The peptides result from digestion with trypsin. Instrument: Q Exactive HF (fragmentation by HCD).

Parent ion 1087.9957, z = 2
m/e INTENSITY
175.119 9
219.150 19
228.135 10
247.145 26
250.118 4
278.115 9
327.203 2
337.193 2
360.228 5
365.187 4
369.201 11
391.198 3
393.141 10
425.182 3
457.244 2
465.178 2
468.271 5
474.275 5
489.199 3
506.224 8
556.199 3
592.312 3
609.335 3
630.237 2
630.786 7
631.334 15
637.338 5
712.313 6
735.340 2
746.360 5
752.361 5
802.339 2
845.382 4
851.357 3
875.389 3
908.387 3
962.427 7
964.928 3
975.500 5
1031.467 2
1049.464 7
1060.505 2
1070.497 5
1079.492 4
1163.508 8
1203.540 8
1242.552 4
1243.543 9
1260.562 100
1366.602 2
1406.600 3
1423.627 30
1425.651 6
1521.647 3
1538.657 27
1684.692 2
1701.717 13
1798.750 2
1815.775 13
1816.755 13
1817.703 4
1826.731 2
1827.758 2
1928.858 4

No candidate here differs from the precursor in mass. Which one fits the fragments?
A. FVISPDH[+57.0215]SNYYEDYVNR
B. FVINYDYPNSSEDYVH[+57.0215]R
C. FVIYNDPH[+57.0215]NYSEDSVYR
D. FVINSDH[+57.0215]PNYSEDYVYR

FVINYDYPNSSEDYVH[+57.0215]R, option B. b and y ions with a match: 7 for A, 25 for B, 12 for C and 10 for D.

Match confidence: 90%
Labelled peaks: 175.119 is y1; 369.201 is y2; 468.271 is y3; 631.334 is y4; 746.360 is y5; 875.389 is y6; 962.427 is y7; 1049.464 is y8; 1163.508 is y9; 1260.562 is y10; 630.786 is y10^2+; 1423.627 is y11; 712.313 is y11^2+; 1538.657 is y12; 1701.717 is y13; 851.357 is y13^2+; 1815.775 is y14; 908.387 is y14^2+; 1928.858 is y15; 964.928 is y15^2+; 247.145 is b2; 360.228 is b3; 474.275 is b4; 637.338 is b5; 752.361 is b6; 1031.467 is y8-H2O; 1242.552 is y10-H2O; 1243.543 is y10-NH3; 1406.600 is y11-NH3; 1521.647 is y12-NH3; 1684.692 is y13-NH3; 1798.750 is y14-NH3; 457.244 is b4-NH3; 735.340 is b6-NH3; 219.150 is a2; 1079.492 is precursor-NH3^2+; 228.135 is internal IN; 250.118 is internal NY-CO; 278.115 is internal NY; 327.203 is internal VIN; 391.198 is internal INY; 393.141 is internal NYD; 506.224 is internal INYD; 630.237 is internal PNSSED